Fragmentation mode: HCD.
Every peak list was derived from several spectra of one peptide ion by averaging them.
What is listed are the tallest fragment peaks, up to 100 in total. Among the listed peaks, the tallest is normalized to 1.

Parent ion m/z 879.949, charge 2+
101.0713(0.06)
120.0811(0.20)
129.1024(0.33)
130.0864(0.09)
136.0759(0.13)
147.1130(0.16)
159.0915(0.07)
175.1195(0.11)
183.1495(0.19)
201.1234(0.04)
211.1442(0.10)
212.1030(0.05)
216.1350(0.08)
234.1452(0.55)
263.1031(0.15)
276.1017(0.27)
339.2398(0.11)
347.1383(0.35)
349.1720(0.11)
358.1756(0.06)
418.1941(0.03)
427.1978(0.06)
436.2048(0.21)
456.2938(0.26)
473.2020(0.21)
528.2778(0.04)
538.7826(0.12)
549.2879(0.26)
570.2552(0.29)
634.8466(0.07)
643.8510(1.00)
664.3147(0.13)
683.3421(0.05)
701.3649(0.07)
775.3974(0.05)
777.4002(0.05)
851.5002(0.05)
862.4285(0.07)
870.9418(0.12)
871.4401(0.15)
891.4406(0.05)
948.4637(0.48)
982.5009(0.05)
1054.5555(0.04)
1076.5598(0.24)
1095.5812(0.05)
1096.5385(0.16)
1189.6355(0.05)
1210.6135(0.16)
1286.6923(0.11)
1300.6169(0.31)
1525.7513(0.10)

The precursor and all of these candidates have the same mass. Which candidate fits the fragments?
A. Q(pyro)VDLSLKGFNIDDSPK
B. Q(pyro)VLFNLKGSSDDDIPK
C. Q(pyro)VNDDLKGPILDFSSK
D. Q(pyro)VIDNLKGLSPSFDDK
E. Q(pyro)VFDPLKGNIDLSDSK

Option E.

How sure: 0.99
Ion assignments: 147.1130: y1 | 234.1452: y2 | 349.1720: y3 | 436.2048: y4 | 549.2879: y5 | 664.3147: y6 | 777.4002: y7 | 891.4406: y8 | 948.4637: y9 | 1076.5598: y10 | 538.7826: y10^2 | 1189.6355: y11 | 1286.6923: y12 | 643.8510: y12^2 | 701.3649: y13^2 | 358.1756: b3 | 473.2020: b4 | 570.2552: b5 | 683.3421: b6 | 982.5009: b9 | 1095.5812: b10 | 1210.6135: b11 | 1525.7513: b14 | 129.1024: y1-18 | 130.0864: y1-17 | 216.1350: y2-18 | 418.1941: y4-18 | 634.8466: y12-18^2 | 870.9418: p-18^2 | 871.4401: p-17^2 | 183.1495: internal PL-28 | 201.1234: internal LS | 211.1442: internal PL | 263.1031: internal FD | 339.2398: internal PLK | 120.0811: imm F